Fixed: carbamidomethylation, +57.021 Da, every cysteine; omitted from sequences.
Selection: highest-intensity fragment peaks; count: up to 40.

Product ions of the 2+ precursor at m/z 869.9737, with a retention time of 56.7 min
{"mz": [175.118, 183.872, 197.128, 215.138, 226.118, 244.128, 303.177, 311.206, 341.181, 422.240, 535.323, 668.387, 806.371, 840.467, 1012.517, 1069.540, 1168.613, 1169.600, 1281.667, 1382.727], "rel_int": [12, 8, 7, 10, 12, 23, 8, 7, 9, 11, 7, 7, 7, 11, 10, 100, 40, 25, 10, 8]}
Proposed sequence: VGSITLVGGDTAATHLAR
Confidence: very high
Molecular formula: C74H127N23O25; Precursor mass error: -2.6 ppm; Explained intensity: 72%; Observed mass: 1737.933 Da
Peak labels: y1 (175.12) | int IT-H2O (197.13) | int IT (215.14) | b3-H2O (226.12) | b3 (244.13) | y6 (668.39) | y8 (840.47) | y10 (1012.52) | y11 (1069.54) | y12 (1168.61) | y14 (1382.73)

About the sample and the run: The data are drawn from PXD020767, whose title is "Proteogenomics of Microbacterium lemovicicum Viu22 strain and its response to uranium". Organism of origin: Microbacterium sp. LEw-1055. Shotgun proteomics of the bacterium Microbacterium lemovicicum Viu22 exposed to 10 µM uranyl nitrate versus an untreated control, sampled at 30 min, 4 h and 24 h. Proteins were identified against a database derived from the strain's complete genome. Recorded for this sample: strain: Viu22. Proteins were digested with trypsin. Instrument of acquisition: Q Exactive HF.